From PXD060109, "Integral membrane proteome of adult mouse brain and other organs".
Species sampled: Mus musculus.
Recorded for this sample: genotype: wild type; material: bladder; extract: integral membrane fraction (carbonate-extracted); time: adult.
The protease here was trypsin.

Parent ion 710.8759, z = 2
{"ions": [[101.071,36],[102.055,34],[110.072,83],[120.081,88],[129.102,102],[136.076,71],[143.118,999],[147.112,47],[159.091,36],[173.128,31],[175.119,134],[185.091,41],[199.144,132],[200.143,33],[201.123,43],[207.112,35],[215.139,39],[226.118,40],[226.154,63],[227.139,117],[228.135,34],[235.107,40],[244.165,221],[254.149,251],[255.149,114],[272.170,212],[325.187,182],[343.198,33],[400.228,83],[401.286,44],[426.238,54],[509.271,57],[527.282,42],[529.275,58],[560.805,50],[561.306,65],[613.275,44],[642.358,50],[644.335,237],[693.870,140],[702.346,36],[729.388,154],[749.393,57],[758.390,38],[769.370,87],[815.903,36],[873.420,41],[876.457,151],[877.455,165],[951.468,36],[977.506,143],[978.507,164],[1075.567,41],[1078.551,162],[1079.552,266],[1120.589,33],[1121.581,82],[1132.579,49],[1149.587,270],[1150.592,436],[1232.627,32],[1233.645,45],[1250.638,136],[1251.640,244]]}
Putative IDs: {"(+57.02)-ITATTFSLEQPR": 0.70, "something else": 0.30}
Neutral mass: 1419.737 Da
Fragment annotation:
ion	m/z
y1	175.119
y2	272.170
y3	400.228
y4	529.275
y5	642.358
y6	729.388
y7	876.457
y8	977.506
y9	1078.551
y11	1250.638
b3	343.198
b10	1149.587
y11-H2O	1232.627
b2-H2O	254.149
b3-H2O	325.187
b4-H2O	426.238
b5-H2O	527.282
a1	143.118
a2	244.165
a10	1121.581
SL-CO internal	173.128
SL internal	201.123
FS-CO internal	207.112
QP internal	226.118
FS internal	235.107
Imm-Q	101.071
Imm-E	102.055
Imm-F	120.081
y7 iso1	877.455
y8 iso1	978.507